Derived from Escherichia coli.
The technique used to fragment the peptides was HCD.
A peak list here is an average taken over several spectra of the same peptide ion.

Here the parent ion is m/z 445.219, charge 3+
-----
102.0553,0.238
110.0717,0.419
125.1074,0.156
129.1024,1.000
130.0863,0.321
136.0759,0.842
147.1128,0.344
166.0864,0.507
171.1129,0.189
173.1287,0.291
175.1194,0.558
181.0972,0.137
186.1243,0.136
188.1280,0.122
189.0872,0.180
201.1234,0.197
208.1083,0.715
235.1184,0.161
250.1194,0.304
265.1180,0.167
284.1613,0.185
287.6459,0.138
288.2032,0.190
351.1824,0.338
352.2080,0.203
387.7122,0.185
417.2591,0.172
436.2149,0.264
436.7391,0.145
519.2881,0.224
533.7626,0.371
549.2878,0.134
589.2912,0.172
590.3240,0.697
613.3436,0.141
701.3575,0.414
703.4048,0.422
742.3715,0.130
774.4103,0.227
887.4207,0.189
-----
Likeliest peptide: VM[Oxidation]SLGEPDEKGR
Est. probability: 90%
Competing matches: nothing close
Formula: C54H92N16O21S
Monoisotopic mass: 1332.6344 Da
Explained intensity: 15%
Backbone bonds with an ion: 3 of 11
Source protein: Putative oxidoreductase YgfK (ygfK, Q46811)
Position in protein: 753-764
Organism: Escherichia coli
Annotated peaks: immonium E = 102.0553 | y1 = 175.1194 | y6++ = 351.1824 | y6 = 701.3575 | y8 = 887.4207